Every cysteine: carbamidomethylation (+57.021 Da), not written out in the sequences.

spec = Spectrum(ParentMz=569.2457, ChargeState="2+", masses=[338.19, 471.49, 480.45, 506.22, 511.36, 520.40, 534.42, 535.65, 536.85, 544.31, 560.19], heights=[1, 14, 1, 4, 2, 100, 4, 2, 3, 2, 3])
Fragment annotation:
506.22  b4-H3PO4
520.40  prec-H3PO4^2
534.42  y4
560.19  prec-H2O^2
Best hit: RS(ph)LS(ph)PVYR
ID confidence: fairly high
Modified residues: phosphorylation on S2 and phosphorylation on S4
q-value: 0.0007
Measured neutral mass: 1136.477 Da

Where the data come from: Organism(s): Arabidopsis thaliana. The sample: material: guard cell protoplasts; extract: phosphopeptides (HAMMOC enrichment). Protease used: trypsin. Tandem mass spectra were obtained on LTQ Orbitrap. Fragment tolerance: 0.5 m/z.